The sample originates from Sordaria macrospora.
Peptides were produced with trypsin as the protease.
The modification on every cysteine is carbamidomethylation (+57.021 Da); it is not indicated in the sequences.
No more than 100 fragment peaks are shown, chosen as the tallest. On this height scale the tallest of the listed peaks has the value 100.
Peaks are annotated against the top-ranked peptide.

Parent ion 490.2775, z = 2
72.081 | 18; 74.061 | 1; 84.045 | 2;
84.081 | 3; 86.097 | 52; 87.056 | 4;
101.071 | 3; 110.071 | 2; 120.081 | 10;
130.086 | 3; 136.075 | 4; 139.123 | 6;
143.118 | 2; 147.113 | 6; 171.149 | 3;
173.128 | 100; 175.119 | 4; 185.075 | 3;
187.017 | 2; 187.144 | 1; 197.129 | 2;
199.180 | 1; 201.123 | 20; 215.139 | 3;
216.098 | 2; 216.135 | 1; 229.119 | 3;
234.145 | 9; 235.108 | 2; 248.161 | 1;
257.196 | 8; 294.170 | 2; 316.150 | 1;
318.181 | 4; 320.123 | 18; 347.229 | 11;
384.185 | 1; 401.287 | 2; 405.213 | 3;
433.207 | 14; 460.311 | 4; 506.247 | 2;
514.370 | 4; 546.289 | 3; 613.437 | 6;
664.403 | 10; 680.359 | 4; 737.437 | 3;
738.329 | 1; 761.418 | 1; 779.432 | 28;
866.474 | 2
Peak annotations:
immonium K-NH3: 84.081
immonium L/I: 86.097
immonium F: 120.081
y_1-NH3: 130.086
y_1: 147.113
a_2: 173.128
b_2: 201.123
y_2-H2O: 216.135
internal-LD: 229.119
y_2: 234.145
b_3: 316.150
internal-GFI: 318.181
internal-DGF: 320.123
y_3: 347.229
internal-LDGF: 433.207
y_4: 460.311
y_6: 664.403
y_7-H2O: 761.418
y_7: 779.432
Peptide candidates:
  SLDGFIISK	0.99
Precursor error: +1.9 ppm
Intensity explained: 73%
Protein: Signal recognition particle receptor subunit alpha homolog (SMACR_01309, A0A8S8ZUT1)
Probably co-isolated: RHPDYSVVLLLR (3+), giving y_1 175.119, y_3 401.287, b_4 506.247, y_4 514.370, y_5 613.437